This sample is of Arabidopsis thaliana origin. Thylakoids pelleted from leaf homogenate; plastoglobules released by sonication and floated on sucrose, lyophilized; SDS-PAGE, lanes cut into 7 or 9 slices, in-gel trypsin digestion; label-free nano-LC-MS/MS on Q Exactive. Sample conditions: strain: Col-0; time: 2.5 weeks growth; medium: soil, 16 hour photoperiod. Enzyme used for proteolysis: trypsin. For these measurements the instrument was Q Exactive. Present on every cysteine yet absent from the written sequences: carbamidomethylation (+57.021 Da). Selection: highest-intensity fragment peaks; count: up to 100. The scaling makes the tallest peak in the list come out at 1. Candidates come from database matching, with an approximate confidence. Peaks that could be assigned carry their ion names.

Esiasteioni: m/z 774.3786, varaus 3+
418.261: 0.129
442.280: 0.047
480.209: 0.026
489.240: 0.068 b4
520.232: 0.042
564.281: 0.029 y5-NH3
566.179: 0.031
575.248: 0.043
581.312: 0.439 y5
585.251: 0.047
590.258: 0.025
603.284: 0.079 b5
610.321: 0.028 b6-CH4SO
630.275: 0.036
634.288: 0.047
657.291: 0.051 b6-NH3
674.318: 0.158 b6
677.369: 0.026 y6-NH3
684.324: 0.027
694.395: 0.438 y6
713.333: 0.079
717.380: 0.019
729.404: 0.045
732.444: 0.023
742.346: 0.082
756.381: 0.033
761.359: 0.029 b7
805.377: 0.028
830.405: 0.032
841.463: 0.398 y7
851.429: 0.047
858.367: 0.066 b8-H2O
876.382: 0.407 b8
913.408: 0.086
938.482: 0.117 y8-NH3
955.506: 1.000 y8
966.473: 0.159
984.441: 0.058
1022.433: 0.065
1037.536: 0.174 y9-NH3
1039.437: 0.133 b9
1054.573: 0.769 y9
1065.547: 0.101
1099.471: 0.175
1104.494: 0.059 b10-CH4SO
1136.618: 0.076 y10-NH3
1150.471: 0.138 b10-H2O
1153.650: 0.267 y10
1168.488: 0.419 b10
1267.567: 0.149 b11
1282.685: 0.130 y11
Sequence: VM[Oxidation]LENASDYEVVNFLYATAR
How sure: 0.99
Other contenders: nothing close
Mods: oxidation on M2
Theoretical neutral mass: 2320.1045 Da
Bond coverage: 12 of 19
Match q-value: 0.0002
Stretches of unproven order: V1-E4, Y16-R20